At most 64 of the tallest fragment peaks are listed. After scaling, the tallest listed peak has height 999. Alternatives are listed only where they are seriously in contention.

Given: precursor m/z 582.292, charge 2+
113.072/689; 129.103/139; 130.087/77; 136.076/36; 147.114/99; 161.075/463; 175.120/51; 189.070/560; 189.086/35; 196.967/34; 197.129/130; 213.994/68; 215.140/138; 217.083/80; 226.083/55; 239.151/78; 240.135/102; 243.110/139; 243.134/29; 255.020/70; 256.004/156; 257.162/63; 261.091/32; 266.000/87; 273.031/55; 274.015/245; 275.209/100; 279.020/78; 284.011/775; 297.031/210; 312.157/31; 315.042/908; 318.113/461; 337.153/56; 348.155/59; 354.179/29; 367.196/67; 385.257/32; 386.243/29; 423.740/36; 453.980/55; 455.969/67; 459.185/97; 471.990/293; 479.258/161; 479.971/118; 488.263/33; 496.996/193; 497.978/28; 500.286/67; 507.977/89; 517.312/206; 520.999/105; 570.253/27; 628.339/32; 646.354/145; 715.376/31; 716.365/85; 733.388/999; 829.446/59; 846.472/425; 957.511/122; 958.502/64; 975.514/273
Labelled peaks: y1-H2O at 129.103, y1-NH3 at 130.087, y1 at 147.114, a2 at 161.075, b2 at 189.070, int. SE-CO at 189.086, int. EI-CO at 215.140, int. SE at 217.083, int. NQ at 243.110, int. EI at 243.134, int. QK at 257.162, int. ME at 261.091, y2 at 275.209, b3 at 318.113, y6^2+ at 367.196, y3-H2O at 385.257, y3-NH3 at 386.243, y7^2+ at 423.740, int. SENQ at 459.185, y8-H2O^2+ at 479.258, y8^2+ at 488.263, y4-NH3 at 500.286, y4 at 517.312, y5-H2O at 628.339, y5 at 646.354, y6-H2O at 715.376, y6-NH3 at 716.365, y6 at 733.388, y7-NH3 at 829.446, y7 at 846.472, y8-H2O at 957.511, y8 at 975.514
Plausible peptides:
  GMEISENQKK | 0.99
Modifications: none
Calculated mass: 1162.5652 Da
Share of listed intensity explained: 51%
Bond coverage: 7 of 9
Source protein: Spermatogenesis-associated protein 13 (SPATA13, Q96N96)
Position in protein: 570-579
Taxon: Homo sapiens
Precursor neutral mass: 1162.569 Da
Order not fixed by the main ion series: G1-M2, N7-Q8

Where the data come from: Biological source: Homo sapiens. The technique used to fragment the peptides was HCD.